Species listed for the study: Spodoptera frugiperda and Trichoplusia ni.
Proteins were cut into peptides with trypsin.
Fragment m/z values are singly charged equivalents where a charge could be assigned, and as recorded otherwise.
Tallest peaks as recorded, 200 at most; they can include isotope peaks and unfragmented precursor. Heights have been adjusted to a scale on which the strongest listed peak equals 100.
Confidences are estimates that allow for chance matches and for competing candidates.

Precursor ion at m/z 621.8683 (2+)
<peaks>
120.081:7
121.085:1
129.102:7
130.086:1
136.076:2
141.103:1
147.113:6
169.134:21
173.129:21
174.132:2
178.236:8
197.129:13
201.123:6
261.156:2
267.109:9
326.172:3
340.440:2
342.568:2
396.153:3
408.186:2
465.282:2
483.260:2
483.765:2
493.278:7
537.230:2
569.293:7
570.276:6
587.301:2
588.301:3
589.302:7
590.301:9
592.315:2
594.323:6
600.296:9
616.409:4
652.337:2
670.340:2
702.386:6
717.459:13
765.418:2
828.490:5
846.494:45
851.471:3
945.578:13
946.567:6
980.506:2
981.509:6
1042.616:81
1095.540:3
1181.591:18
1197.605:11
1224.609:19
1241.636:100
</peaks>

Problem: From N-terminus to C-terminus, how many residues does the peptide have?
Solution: Number of residues: 12.

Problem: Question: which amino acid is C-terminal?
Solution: Lysine, written K.

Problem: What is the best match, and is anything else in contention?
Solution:
- TVPVETAATLLK [firm, 99%]

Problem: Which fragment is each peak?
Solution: 129.102 is y1-H2O, 130.086 is y1-NH3, 147.113 is y1, 173.129 is a2, 174.132 is a2 M+1, 201.123 is b2, 326.172 is int. PVE, 569.293 is int. PVETAA, 616.409 is y6, 717.459 is y7, 828.490 is y8-H2O, 846.494 is y8, 945.578 is y9, 1042.616 is y10

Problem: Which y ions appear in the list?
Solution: y1, y6, y7, y8, y9 and y10.

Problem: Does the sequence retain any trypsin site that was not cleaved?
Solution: Count: 0.